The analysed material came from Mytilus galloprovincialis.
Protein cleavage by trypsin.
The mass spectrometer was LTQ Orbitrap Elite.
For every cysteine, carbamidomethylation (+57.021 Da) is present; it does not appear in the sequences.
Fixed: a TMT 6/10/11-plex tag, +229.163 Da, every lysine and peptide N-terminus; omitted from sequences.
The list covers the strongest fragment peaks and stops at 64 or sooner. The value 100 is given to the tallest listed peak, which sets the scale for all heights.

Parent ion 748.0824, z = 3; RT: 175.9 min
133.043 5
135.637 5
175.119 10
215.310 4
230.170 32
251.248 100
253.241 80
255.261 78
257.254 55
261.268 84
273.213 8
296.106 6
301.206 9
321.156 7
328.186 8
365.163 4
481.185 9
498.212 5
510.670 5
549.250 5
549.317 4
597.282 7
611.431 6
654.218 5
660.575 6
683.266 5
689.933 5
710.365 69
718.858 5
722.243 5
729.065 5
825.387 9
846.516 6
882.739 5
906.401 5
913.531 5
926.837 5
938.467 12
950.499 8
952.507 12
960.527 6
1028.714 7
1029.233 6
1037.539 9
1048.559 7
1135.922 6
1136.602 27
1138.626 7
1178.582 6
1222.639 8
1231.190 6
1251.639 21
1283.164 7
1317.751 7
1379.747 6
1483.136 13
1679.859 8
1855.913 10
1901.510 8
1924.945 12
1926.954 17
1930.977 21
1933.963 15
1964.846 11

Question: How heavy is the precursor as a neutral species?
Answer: 2241.225 Da; that is (m/z − 1.00728) times 3.

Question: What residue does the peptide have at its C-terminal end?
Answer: Arginine, written R.

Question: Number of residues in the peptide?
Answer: The peptide is 15 residues long.

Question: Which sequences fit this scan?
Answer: AEFGKDVVIDLVCYR
Assignment confidence: 99%

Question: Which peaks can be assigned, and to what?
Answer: 710.365 y5, 230.170 intact tag, 1136.602 y9, 1251.639 y10, 938.467 y7, 175.119 y1, 301.206 b1, 1037.539 y8, 481.185 y3-NH3, 825.387 y6, 273.213 a1, 328.186 int(VID), 321.156 y2-NH3, 597.282 y4, 133.043 Imm-C(cam), 498.212 y3, 549.317 a3

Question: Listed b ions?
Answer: b1.

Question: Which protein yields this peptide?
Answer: 2-oxoglutarate dehydrogenase, mitochondrial (MGAL_10B090584, A0A8B6D0A9), residues 470 to 484.